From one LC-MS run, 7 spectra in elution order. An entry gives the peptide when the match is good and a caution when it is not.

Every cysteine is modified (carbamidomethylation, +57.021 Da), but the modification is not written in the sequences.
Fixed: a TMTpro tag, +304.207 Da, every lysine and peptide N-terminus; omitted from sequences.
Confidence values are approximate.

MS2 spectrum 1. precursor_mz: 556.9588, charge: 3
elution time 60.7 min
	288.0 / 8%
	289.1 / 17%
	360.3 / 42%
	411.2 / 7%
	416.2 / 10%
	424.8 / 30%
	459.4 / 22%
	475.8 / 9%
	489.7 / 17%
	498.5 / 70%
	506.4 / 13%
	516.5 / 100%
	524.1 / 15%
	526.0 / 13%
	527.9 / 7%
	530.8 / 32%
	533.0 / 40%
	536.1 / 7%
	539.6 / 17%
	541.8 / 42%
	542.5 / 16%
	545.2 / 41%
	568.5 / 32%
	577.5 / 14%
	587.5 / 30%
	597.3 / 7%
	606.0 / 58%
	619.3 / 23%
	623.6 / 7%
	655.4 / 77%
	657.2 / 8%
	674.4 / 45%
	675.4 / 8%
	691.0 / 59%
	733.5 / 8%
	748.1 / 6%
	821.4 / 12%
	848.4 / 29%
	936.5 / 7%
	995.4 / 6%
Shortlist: {"SNINDFSAGVANR": "confident"}
Annotation: 289.1 y2, 360.3 y3, 411.2 y8^2, 424.8 b5^2, 459.4 y4, 498.5 b6^2, 506.4 b2, 516.5 y5, 526.0 y10^2, 533.0 b7-H2O^2, 541.8 b7^2, 568.5 b8-H2O^2, 577.5 b8^2, 587.5 y6, 606.0 b9^2, 619.3 b3, 655.4 b10^2, 674.4 y7, 675.4 y7 13C, 691.0 b11^2, 733.5 b4, 748.1 b12^2, 821.4 y8, 848.4 b5, 936.5 y9, 995.4 b6

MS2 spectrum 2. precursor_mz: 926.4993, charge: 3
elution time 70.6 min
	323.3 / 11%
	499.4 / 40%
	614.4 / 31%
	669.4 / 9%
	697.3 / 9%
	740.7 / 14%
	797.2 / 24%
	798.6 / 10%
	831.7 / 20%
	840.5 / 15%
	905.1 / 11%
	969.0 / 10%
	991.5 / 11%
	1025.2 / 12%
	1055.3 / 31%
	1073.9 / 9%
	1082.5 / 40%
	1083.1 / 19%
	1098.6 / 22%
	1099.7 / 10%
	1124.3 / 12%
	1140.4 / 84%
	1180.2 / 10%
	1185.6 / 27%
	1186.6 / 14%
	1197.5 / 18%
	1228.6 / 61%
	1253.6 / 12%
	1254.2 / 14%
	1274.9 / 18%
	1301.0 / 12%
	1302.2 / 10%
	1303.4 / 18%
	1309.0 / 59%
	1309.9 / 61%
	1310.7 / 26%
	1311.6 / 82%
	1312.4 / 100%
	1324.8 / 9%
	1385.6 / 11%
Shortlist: {"DIRGAVEAAHQAAPGWGAQSPRAR as its M+1 isotope": "possible"}
Annotation: 499.4 y4, 1098.6 b8-H2O, 1099.7 b8-H2O 13C, 1253.6 y12, 1324.8 b10 or y13

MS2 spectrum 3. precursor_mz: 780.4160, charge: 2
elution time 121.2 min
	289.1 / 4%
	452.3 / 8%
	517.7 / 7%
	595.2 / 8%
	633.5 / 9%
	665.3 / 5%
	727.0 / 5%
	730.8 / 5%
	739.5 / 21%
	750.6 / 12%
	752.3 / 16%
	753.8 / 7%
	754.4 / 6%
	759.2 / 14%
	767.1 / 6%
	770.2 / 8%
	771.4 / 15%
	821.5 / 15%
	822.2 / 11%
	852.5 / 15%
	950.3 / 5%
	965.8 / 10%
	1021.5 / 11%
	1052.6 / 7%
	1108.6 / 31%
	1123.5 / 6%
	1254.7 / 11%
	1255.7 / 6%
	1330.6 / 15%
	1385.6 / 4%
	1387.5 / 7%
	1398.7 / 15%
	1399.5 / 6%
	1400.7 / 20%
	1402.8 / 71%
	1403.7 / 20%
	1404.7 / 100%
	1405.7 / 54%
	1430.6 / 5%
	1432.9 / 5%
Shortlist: {"FSAELLSAMMR": "confident"}
Annotation: 452.3 b1, 595.2 y5, 739.5 b4, 771.4 parent-H2O^2, 821.5 y7, 852.5 b5, 950.3 y8, 965.8 b6, 1021.5 y9, 1052.6 b7, 1108.6 y10, 1123.5 b8, 1254.7 b9, 1255.7 b9 13C, 1385.6 b10

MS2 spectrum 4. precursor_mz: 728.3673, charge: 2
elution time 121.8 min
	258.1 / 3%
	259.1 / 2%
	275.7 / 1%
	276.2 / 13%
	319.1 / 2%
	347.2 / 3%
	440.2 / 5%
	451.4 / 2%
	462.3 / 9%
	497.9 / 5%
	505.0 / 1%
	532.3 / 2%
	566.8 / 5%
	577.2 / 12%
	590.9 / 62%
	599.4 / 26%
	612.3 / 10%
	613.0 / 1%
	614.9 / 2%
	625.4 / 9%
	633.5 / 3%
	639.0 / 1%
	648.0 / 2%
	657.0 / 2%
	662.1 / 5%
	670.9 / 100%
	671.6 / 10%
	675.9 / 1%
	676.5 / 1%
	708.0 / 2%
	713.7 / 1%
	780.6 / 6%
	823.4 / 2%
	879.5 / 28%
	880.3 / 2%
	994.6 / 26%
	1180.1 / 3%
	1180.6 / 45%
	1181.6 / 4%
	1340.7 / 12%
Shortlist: {"SIQFVDWCP": "confident"}
Annotation: 258.1 y2-H2O, 276.2 y2, 462.3 y3, 577.2 y4, 633.5 b3, 780.6 b4, 879.5 b5, 880.3 b5 13C, 994.6 b6, 1180.6 b7, 1181.6 b7 13C, 1340.7 b8

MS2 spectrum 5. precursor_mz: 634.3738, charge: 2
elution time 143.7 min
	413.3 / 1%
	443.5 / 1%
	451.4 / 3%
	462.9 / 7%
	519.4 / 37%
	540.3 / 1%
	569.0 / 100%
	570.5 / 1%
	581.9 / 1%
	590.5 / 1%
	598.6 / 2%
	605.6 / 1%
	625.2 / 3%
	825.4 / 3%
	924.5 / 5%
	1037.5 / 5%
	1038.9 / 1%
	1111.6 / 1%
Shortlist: {"GMGGAFVLVL": "probable"}
Annotation: 625.2 parent-H2O^2, 825.4 b6, 924.5 b7, 1037.5 b8

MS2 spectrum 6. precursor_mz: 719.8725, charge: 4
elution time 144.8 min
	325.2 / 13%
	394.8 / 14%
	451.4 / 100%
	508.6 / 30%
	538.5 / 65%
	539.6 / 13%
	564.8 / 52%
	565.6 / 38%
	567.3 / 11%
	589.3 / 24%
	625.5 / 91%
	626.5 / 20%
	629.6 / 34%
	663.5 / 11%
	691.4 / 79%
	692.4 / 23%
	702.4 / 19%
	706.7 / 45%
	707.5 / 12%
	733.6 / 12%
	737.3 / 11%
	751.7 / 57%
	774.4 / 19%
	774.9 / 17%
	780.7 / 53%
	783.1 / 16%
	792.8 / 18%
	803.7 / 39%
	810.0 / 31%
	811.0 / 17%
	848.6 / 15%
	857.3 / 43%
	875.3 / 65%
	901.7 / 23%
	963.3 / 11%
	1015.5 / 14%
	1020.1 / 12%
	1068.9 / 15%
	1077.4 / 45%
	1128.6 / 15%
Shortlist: {"ASDLPLNIECFMNDLDVSSK": "probable"}
Annotation: 451.4 y1, 508.6 b7^2, 538.5 y2, 539.6 y2 13C, 625.5 y3, 626.5 y3 13C, 629.6 b9^2, 663.5 a4, 691.4 b4, 692.4 b4 13C, 783.1 b11^2, 848.6 b12^2, 875.3 y12^2, 901.7 b6, 963.3 b14^2, 1015.5 b7, 1077.4 b16^2

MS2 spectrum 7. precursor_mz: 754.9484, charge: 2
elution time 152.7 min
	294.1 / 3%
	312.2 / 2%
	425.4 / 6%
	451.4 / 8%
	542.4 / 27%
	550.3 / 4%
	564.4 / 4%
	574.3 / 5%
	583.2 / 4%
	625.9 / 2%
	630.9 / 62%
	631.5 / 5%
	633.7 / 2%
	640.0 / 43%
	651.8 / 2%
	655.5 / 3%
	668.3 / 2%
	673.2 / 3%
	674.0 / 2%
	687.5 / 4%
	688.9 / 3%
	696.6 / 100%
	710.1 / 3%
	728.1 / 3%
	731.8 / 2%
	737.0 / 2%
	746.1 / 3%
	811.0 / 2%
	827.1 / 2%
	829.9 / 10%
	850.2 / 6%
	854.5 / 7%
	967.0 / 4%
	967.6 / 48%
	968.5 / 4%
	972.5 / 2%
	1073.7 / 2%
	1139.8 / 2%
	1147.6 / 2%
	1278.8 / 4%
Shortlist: {"FSTDVLPTLLV": "likely"}
Annotation: 542.4 y5, 655.5 y6, 746.1 parent-H2O^2, 854.5 b5, 967.6 b6, 968.5 b6 13C, 1278.8 b9

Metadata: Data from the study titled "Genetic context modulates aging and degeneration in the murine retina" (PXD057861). Organism: Mus musculus. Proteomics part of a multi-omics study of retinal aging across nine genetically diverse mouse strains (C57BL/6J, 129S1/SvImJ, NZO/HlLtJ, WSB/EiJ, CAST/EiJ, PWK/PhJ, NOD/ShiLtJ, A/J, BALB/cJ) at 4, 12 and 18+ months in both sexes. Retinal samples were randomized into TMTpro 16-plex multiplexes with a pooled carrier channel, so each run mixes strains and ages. Conditions of this sample: material: retina; mixed conditions: nine mouse strains at 4, 12 and 18 months, both sexes, plus pooled carrier channel. Digestion of the proteins employed trypsin. The instrument in this experiment was Orbitrap Eclipse; ions were fragmented by CID. Fragments were measured at unit resolution, so match them within 0.5 m/z.